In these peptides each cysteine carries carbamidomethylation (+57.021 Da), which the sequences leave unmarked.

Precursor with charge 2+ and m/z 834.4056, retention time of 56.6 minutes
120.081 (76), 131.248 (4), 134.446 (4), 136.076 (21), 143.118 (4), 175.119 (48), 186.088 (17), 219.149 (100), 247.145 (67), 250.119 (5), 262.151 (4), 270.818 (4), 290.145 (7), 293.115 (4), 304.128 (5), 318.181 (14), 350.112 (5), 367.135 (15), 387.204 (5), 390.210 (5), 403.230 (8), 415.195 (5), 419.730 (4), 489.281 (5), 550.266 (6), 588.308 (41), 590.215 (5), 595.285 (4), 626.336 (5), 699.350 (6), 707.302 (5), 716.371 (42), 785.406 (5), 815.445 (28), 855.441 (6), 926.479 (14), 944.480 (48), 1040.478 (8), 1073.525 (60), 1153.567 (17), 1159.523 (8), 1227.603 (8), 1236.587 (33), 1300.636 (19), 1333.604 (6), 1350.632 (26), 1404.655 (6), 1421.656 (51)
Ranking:
- FVANYEEVQGQIDR (99%)
Formula: C73H110N20O25; Calculated monoisotopic mass: 1666.7951 Da; Explained intensity: 83%; Bonds covered: 11 of 13; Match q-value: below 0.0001; Order taken from the database: F1-V2, G10-Q11
Marked peaks: 120.081 -> imm(F); 136.076 -> imm(Y); 175.119 -> y1; 186.088 -> int(AN); 219.149 -> a2; 247.145 -> b2; 290.145 -> y2; 293.115 -> int(YE); 318.181 -> b3; 403.230 -> y3; 415.195 -> b4-NH3; 588.308 -> y5; 595.285 -> b5; 699.350 -> y6-NH3; 707.302 -> b6-NH3; 716.371 -> y6; 815.445 -> y7; 926.479 -> y8-H2O; 944.480 -> y8; 1073.525 -> y9; 1236.587 -> y10; 1333.604 -> y11-NH3; 1350.632 -> y11; 1404.655 -> y12-NH3; 1421.656 -> y12

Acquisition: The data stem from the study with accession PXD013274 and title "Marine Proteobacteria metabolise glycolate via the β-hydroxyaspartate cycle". Taxon: Paracoccus denitrificans PD1222. Cleaved with trypsin. Data acquired on Q Exactive.